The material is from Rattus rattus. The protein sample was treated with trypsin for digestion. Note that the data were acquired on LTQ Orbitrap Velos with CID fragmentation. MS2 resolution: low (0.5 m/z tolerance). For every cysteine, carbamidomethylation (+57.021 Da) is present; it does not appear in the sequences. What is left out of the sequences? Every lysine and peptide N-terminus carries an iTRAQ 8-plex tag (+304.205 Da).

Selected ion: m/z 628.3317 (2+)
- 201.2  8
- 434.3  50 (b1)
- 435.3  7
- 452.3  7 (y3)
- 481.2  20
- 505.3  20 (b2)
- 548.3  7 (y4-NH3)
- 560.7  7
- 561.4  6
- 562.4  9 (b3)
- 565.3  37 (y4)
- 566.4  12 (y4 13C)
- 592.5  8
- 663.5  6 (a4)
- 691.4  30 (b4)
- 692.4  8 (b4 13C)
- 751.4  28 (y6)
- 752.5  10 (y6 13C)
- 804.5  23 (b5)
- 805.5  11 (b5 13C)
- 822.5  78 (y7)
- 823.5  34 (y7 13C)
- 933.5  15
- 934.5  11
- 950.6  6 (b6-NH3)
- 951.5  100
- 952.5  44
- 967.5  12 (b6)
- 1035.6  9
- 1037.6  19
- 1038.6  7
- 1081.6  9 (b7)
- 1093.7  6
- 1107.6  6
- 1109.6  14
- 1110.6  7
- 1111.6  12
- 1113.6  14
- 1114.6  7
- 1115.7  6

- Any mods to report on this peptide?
  No reportable modification.

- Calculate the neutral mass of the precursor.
  Using (m/z − 1.00728) × 2, the mass is 1254.649 Da.

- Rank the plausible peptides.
  EAGELYNR
Match probability: 0.99
Alternative assignments: -

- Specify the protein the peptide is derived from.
  Protein RRP5 homolog (Pdcd11, D3ZNI3, Rattus norvegicus), residues 1714 to 1721.

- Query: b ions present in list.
  b1, b2, b3, b4, b5, b6 and b7.